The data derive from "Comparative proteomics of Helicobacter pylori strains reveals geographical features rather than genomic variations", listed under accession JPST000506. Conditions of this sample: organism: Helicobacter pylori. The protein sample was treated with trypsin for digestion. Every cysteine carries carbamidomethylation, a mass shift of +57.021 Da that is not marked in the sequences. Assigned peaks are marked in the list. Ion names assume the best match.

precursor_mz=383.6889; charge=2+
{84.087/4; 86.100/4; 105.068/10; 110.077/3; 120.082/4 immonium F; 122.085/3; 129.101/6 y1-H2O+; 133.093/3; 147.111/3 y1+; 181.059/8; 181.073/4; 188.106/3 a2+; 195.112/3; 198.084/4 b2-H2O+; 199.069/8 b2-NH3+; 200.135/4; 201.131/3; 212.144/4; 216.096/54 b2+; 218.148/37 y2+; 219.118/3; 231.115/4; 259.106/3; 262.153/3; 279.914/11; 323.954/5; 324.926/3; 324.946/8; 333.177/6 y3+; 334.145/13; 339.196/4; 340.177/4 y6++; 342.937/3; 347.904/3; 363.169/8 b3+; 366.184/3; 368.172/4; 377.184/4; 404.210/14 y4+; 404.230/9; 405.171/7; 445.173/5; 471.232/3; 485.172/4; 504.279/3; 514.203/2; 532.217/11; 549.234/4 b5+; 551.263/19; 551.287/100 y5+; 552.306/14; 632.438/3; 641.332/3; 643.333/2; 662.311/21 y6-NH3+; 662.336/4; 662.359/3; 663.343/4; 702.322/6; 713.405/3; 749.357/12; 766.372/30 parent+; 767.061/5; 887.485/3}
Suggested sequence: SQFADAK [99%]
PTMs: none
Elemental formula: C33H51N9O12
Monoisotopic mass: 765.3657 Da
Intensity explained: 56%
Bonds covered: 6 of 6
Taxon: Helicobacter pylori
Measured neutral mass: 765.363 Da
Stretches of unproven order: none